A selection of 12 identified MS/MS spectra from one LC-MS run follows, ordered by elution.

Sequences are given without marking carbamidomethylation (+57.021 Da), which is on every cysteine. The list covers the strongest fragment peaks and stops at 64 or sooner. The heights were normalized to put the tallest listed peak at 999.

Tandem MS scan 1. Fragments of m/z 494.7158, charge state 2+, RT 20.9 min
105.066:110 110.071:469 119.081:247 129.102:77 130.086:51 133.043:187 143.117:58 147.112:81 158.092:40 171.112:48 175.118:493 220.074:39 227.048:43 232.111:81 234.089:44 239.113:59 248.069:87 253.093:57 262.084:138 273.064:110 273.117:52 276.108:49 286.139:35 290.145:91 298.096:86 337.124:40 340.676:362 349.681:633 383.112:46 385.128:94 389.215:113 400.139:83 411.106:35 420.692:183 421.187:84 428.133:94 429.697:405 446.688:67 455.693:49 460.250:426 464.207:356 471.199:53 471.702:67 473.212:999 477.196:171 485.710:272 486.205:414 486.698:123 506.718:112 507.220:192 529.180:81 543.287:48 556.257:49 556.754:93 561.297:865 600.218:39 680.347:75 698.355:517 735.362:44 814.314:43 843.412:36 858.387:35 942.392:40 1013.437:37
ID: (carb)-SCHTAVDR (prob. 0.99)
Observed mass: 987.417 Da
Residues whose order the peaks leave open: none
Annotation: H immonium 110.071, C(cam) immonium 133.043, int. AV-28 143.117, y1-17 158.092, int. AV 171.112, y1 175.118, int. HT 239.113, b2-18 273.064, y2-17 273.117, int. AVD 286.139, y2 290.145, int. CH 298.096, y6-18(2+) 340.676, y6(2+) 349.681, y3 389.215, a3 400.139, y7-18(2+) 420.692, y7-17(2+) 421.187, b3 428.133, y7(2+) 429.697, y4 460.250, precursor-18(2+) 485.710, precursor-17(2+) 486.205, b4 529.180, y5-18 543.287, y5 561.297, b5 600.218, y6-18 680.347, y6 698.355, b7 814.314, y7 858.387

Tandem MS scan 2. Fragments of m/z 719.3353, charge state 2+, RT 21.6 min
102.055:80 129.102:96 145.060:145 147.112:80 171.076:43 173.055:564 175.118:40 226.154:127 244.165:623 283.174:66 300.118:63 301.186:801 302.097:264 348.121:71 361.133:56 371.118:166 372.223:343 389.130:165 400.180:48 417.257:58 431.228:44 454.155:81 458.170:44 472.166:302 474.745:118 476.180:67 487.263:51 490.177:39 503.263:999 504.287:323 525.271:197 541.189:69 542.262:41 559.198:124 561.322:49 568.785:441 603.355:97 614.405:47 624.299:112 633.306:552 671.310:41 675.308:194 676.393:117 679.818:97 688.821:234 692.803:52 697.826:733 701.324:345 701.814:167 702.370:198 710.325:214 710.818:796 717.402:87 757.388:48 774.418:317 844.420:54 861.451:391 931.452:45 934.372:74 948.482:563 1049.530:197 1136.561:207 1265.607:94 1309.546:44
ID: (carb)-EESTSSGNVSNRK (prob. 0.90)
Observed mass: 1436.656 Da
Residues whose order the peaks leave open: N11-R12
Annotation: E immonium 102.055, y1-18 129.102, a1 145.060, y1 147.112, b1 173.055, b2 302.097, a3 361.133, b3-18 371.118, b3 389.130, y3 417.257, y8(2+) 431.228, b4-18 472.166, y9(2+) 474.745, y4-17 487.263, b4 490.177, y4 504.287, y10(2+) 525.271, b5-18 559.198, y11(2+) 568.785, y5 603.355, y12-18(2+) 624.299, y12(2+) 633.306, precursor-18(2+) 710.325, precursor-17(2+) 710.818, y6 717.402, y7-17 757.388, y7 774.418, y8-17 844.420, y8 861.451, y9-17 931.452, b9 934.372, y9 948.482, y10 1049.530, y11 1136.561, y12 1265.607

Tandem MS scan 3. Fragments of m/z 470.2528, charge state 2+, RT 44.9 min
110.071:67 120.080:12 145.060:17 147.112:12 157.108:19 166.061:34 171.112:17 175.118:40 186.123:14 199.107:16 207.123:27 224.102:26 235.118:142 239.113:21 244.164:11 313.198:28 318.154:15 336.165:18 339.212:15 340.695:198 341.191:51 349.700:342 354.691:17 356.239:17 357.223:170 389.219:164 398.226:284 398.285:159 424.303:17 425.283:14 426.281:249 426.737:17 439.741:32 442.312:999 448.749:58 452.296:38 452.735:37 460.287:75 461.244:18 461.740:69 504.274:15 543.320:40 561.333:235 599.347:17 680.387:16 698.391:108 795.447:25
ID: (carb)-TPHTATLR (prob. 0.99)
Observed mass: 938.491 Da
Residues whose order the peaks leave open: A5-L7
Annotation: H immonium 110.071, b1 145.060, y1-18 157.108, y1 175.118, int. PH-28 207.123, b2-18 224.102, int. PH 235.118, int. HT 239.113, int. PHT-18 318.154, int. PHT 336.165, y6-18(2+) 340.695, y6(2+) 349.700, y7-18(2+) 389.219, y7(2+) 398.226, y4 460.287, precursor-18(2+) 461.244, precursor-17(2+) 461.740, y5-18 543.320, y5 561.333, y6-18 680.387, y6 698.391, y7 795.447

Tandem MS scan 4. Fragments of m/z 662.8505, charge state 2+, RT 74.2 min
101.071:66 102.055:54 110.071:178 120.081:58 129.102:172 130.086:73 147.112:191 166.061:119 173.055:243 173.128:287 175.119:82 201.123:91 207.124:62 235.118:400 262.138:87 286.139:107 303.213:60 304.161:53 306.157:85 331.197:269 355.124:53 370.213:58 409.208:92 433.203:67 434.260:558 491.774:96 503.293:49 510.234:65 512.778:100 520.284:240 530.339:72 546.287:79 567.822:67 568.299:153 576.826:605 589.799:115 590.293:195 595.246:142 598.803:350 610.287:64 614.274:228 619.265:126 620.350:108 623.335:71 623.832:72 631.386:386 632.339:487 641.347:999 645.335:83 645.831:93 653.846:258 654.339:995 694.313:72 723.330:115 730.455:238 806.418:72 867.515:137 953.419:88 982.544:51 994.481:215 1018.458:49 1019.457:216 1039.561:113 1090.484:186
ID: (carb)-ELGDHVTNLRK (prob. 0.99)
Observed mass: 1323.686 Da
Residues whose order the peaks leave open: N8-L9
Annotation: E immonium 102.055, H immonium 110.071, y1-18 129.102, y1-17 130.086, y1 147.112, b1 173.055, int. VT-28 173.128, int. VT 201.123, b2 286.139, y2 303.213, y7(2+) 434.260, y8(2+) 491.774, y9(2+) 520.284, y4 530.339, y10-18(2+) 567.822, y10(2+) 576.826, b10(2+) 589.799, b5 595.246, y5 631.386, precursor-18(2+) 653.846, precursor-17(2+) 654.339, b6 694.313, y6 730.455, y7 867.515, y8 982.544, y9 1039.561

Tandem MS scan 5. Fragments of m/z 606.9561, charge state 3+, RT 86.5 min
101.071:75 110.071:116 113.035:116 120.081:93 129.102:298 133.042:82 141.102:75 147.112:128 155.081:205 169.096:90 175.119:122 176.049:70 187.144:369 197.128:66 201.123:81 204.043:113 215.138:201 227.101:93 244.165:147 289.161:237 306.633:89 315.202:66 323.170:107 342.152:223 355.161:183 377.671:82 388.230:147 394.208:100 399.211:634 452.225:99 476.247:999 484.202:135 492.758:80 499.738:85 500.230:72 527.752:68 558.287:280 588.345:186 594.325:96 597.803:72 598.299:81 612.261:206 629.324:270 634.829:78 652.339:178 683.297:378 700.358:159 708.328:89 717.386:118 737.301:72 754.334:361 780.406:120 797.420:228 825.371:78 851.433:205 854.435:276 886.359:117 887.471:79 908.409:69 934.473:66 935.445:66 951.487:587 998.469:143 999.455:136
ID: (carb)-APEQEQAAPGPAAGGEAPK (prob. 0.99)
Observed mass: 1817.846 Da
Residues whose order the peaks leave open: A1-A8, G14-E16
Annotation: Q immonium 101.071, y1-18 129.102, y1 147.112, y2 244.165, y3 315.202, int. APGP 323.170, int. PEQ 355.161, int. PGPAA 394.208, y9(2+) 399.211, y11(2+) 476.247, int. PEQE 484.202, y6 558.287, int. PEQEQ 612.261, y7 629.324, int. PEQEQA 683.297, y8 700.358, y9 797.420, y10 854.435, y11 951.487

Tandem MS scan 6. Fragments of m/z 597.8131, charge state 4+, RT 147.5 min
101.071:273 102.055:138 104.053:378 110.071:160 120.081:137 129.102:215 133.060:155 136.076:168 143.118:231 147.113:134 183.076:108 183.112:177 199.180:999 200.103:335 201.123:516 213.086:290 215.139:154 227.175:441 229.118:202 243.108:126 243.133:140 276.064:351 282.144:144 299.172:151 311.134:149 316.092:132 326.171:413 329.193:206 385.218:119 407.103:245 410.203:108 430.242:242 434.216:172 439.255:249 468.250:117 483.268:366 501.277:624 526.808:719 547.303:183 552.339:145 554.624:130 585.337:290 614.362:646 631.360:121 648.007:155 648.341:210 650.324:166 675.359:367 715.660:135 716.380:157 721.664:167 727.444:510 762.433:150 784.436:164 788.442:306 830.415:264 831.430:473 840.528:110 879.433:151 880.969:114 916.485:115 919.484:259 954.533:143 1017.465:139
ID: EVAQQAVDADVHAVGISTLAAGHK at M+1 (prob. 0.90)
Observed mass: 2387.223 Da (M+1 peak)
Residues whose order the peaks leave open: E1-V2, A3-Q5, D8-V11, H12-V14, G15-I16, S17-L19, A20-H23
Annotation: Q immonium 101.071, a1 102.055, H immonium 110.071, y1-18 129.102, y1 147.113, a2 201.123, b2 229.118, b3-18 282.144, b4-18 410.203, y5 483.268, y17(3+) 554.624, y13(2+) 631.360, y8 784.436, y17(2+) 831.430, y18(2+) 880.969, y19(2+) 916.485, y10 954.533

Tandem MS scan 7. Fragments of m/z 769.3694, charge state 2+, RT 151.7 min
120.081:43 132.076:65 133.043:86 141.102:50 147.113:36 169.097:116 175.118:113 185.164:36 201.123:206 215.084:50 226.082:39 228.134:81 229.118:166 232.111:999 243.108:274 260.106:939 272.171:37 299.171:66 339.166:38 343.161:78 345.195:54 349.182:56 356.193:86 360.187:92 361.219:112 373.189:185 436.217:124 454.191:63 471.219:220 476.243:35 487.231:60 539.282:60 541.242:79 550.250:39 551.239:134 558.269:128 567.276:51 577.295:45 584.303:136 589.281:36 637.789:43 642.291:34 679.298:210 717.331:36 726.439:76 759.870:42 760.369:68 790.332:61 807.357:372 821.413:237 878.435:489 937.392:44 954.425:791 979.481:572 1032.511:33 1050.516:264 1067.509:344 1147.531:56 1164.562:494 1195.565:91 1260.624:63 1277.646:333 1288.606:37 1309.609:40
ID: CVINATGPFTDSVR at M+1 (prob. 0.90)
Observed mass: 1536.724 Da (M+1 peak)
Residues whose order the peaks leave open: C1-V2, P8-F9, S12-V13
Annotation: F immonium 120.081, a1 133.043, y1 175.118, int. IN 228.134, a2 232.111, b2 260.106, int. INA 299.171, a3 345.195, y3 361.219, b3 373.189, y4 476.243, b4 487.231, b5-17 541.242, b5 558.269, y5 577.295, b6-17 642.291, precursor-18(2+) 759.870, precursor-17(2+) 760.369, y7 821.413, y8 878.435, y9 979.481, y10-18 1032.511, y10 1050.516, y11-17 1147.531, y11 1164.562, y12-17 1260.624, y12 1277.646

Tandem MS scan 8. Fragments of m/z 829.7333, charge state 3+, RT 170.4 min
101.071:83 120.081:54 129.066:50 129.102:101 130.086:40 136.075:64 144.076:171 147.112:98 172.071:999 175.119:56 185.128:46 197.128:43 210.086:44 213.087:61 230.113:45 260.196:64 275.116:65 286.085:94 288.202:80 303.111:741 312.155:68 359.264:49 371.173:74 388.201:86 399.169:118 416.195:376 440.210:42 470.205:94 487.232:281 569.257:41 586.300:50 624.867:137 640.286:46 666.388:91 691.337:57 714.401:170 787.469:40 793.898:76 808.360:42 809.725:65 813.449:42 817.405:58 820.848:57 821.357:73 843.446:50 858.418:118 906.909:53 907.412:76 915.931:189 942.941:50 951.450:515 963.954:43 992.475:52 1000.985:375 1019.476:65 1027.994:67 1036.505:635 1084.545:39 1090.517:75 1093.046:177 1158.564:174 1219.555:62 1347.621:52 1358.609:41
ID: (carb)-QMIAVADENQNHHLEPEEVLK (prob. 0.99)
Observed mass: 2486.178 Da
Residues whose order the peaks leave open: N9-L14, P16-E18
Annotation: Q immonium 101.071, y1-18 129.102, y1-17 130.086, a1 144.076, y1 147.112, b1 172.071, int. IA 185.128, y2 260.196, a2 275.116, b2-17 286.085, b2 303.111, y3 359.264, a3 388.201, b3-17 399.169, b3 416.195, b4-17 470.205, b4 487.232, b5 586.300, y18(3+) 691.337, y6 714.401, y13(2+) 793.898, y7 843.446, y14(2+) 858.418, y15-17(2+) 907.412, y15(2+) 915.931, y16-17(2+) 942.941, y16(2+) 951.450, y17-17(2+) 992.475, y17(2+) 1000.985, y18-17(2+) 1027.994, y18(2+) 1036.505, y19(2+) 1093.046, y20(2+) 1158.564

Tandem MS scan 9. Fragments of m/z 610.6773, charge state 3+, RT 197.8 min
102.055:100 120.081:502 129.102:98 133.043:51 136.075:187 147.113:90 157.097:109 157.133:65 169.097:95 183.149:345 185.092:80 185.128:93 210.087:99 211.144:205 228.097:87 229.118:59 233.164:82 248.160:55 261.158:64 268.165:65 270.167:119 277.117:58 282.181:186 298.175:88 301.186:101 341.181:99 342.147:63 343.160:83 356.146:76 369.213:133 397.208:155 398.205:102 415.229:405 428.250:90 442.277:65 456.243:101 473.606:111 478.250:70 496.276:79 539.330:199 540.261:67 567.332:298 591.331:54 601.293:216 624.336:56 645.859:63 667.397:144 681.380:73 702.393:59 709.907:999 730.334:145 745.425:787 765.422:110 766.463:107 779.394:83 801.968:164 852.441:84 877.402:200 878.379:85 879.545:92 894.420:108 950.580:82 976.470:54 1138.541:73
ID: (carb)-SPIAPEELALVHNLRK (prob. 0.99)
Observed mass: 1829.010 Da
Residues whose order the peaks leave open: P5-L8, H12-R15
Annotation: E immonium 102.055, y1-18 129.102, y1 147.113, b2-18 210.087, b2 228.097, int. PIA 282.181, b3 341.181, int. PEE 356.146, int. PEELA 540.261, y15(3+) 567.332, y5 667.397, y12(2+) 709.907, y13(2+) 745.425, y6 766.463, y14(2+) 801.968, y7 879.545, y8 950.580

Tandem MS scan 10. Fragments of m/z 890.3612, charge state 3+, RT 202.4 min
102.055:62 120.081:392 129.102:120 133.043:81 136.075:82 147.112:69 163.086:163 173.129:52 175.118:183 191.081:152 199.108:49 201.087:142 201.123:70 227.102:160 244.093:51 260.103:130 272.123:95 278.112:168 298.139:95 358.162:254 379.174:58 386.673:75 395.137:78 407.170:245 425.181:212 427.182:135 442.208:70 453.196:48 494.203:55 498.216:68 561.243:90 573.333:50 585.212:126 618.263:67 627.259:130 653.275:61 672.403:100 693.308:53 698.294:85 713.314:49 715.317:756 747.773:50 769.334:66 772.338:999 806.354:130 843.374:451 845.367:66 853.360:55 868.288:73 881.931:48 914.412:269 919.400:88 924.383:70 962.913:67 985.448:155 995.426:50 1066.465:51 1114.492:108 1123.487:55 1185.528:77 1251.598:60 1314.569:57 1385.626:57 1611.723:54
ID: (carb)-FSFCCSPEPEAEAEAAAGPGPCER (prob. 0.99)
Observed mass: 2668.062 Da
Residues whose order the peaks leave open: P7-E8, P9-E10, P21-E23
Annotation: E immonium 102.055, F immonium 120.081, C(cam) immonium 133.043, a1 163.086, y1 175.118, b1 191.081, int. PE-28 199.108, int. EA 201.087, int. PE 227.102, b2-18 260.103, y4-18(2+) 272.123, b2 278.112, int. PEA 298.139, y6(2+) 358.162, y7(2+) 386.673, int. SFC 395.137, b3-18 407.170, b3 425.181, int. EPEA 427.182, int. PEPE 453.196, int. PEAEA 498.216, y4 561.243, b4 585.212, y5 618.263, int. PEAEAE 627.259, int. PEPEAE 653.275, y14(2+) 693.308, y6-17 698.294, y6 715.317, y7 772.338, y16(2+) 806.354, y8 843.374, y9 914.412, y18(2+) 919.400, y19(2+) 962.913, y10 985.448, y11 1114.492, y12 1185.528, y13 1314.569

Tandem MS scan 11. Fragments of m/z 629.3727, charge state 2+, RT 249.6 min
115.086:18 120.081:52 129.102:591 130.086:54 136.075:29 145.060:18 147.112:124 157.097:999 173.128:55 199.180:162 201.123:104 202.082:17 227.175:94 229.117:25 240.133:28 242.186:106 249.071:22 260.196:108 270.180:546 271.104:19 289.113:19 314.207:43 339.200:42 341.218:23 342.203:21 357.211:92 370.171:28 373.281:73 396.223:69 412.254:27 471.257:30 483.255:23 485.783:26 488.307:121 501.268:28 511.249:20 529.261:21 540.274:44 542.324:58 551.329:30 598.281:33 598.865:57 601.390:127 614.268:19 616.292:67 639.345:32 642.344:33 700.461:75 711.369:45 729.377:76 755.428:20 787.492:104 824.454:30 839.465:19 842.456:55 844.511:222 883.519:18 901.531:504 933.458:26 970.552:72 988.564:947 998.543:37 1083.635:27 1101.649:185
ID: (carb)-LLSGGSVLDIIK (prob. 0.99)
Observed mass: 1256.731 Da
Residues whose order the peaks leave open: none
Annotation: a1 129.102, y1-17 130.086, int. SG 145.060, y1 147.112, b1 157.097, int. LS-28 173.128, int. II-28 199.180, int. LS 201.123, int. SGG 202.082, int. II 227.175, int. LD 229.117, a2 242.186, y2 260.196, b2 270.180, int. SGGS 289.113, b3-18 339.200, int. LDI 342.203, b3 357.211, y3 373.281, b4-18 396.223, b5 471.257, y10-18(2+) 485.783, y4 488.307, b6-18 540.274, y11-18(2+) 542.324, y11(2+) 551.329, y5 601.390, b7-18 639.345, y6 700.461, y7 787.492, y8 844.511, y9-18 883.519, y9 901.531, y10-18 970.552, y10 988.564, b10 998.543, y11-18 1083.635, y11 1101.649

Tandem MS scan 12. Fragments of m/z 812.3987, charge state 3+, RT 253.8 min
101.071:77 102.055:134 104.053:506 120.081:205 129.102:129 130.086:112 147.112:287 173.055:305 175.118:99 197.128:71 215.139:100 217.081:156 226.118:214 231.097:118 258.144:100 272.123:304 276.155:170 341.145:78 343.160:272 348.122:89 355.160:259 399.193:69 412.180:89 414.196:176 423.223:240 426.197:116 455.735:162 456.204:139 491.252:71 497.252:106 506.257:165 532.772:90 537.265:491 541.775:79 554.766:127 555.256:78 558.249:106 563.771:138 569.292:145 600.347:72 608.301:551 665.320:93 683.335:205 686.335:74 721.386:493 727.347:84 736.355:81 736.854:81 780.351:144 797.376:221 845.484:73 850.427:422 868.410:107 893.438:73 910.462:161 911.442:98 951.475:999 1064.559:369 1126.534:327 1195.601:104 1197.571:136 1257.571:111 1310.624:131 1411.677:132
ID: (carb)-APQETLNGGITDMLTELANFEK (prob. 0.99)
Observed mass: 2434.174 Da
Residues whose order the peaks leave open: A1-L6, G8-I10
Annotation: Q immonium 101.071, E immonium 102.055, M immonium 104.053, F immonium 120.081, y1-18 129.102, y1-17 130.086, y1 147.112, int. TL-18 197.128, int. TL 215.139, int. TD 217.081, int. PQ 226.118, int. ET 231.097, y2-18 258.144, y2 276.155, int. TDM 348.122, int. PQE 355.160, y3 423.223, y4 537.265, int. PQETL 569.292, y5 608.301, b6-18 665.320, b6 683.335, y6 721.386, b7-17 780.351, b7 797.376, y7 850.427, y16-17(2+) 868.410, y8 951.475, y9 1064.559, y10 1195.601, y11 1310.624, y12 1411.677

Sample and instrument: Biological source: Homo sapiens. The sample: material: cell line; strain: 59M. Peptides were produced with trypsin as the protease. MS2 fragmentation method: HCD.